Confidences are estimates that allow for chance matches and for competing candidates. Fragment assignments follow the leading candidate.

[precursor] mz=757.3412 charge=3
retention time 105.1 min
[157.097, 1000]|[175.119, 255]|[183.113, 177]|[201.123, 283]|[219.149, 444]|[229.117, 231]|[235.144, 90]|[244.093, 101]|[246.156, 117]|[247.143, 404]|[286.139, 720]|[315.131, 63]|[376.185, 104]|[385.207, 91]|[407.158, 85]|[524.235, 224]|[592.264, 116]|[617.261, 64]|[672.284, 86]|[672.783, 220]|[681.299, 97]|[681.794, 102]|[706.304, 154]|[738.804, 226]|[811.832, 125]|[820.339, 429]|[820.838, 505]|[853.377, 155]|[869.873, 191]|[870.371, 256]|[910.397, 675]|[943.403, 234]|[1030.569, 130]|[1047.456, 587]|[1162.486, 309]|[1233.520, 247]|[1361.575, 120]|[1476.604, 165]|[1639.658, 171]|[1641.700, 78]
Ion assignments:
b2 157.10
y1 175.12
internal VE-CO 201.12
internal VF-CO 219.15
internal VE 229.12
internal DQ 244.09
y2 246.16
internal VF 247.14
b3 286.14
internal DQA 315.13
internal EVF 376.19
b4 385.21
internal YDQ 407.16
y8++ 524.24
y4 592.26
y10++ 617.26
y11-H2O++ 672.28
y11-NH3++ 672.78
y11++ 681.30
y5 706.30
y12++ 738.80
y13-NH3++ 811.83
y13++ 820.34
y13++ iso1 820.84
y6 853.38
y14++ 869.87
y14++ iso1 870.37
y7 910.40
y15++ 943.40
y8 1047.46
y9 1162.49
y10 1233.52
y11 1361.58
y12 1476.60
y13 1639.66
Likeliest peptide: GVEVFVYDQADHGFNC(+57.02)WAR (firm)
Elemental formula: C102H140N28O30S
Monoisotopic mass: 2269.0011 Da
Precursor error: +0.3 ppm
Share of listed intensity explained: 94%
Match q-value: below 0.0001
Protein's organism: Cupriavidus metallidurans

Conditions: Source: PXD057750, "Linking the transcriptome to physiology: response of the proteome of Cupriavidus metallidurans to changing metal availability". Sampled organism(s): Cupriavidus metallidurans CH34. The sample: medium: Tris-buffered mineral salt medium with sodium gluconate. The digestion used trypsin. The spectra come from Orbitrap Exploris 480, and fragmentation was by HCD.